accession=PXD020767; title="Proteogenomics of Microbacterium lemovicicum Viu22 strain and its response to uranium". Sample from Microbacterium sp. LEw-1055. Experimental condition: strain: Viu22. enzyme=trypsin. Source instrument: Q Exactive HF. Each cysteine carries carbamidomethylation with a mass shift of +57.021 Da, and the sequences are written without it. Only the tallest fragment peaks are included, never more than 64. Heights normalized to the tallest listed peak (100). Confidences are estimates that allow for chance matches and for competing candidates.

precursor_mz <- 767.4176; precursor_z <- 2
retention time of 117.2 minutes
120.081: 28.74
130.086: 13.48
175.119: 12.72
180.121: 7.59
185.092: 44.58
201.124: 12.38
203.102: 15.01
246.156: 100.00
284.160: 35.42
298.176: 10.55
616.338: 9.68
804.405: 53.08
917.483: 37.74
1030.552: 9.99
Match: TTVTTLLGMALADAR
Match probability: 0.99
Molecular formula: C65H116N18O22S; Calculated monoisotopic mass: 1532.8232 Da; Error: -1.7 ppm; Share of listed intensity explained: 85%; Bond coverage: 7 of 14; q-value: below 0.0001; Stretches of unproven order: V3-T5, G8-M9, A10-D13
Annotated peaks:
175.119 → y1
246.156 → y2
616.338 → y6
804.405 → y8
917.483 → y9
1030.552 → y10
203.102 → b2
185.092 → b2-H2O
284.160 → b3-H2O
201.124 → int TV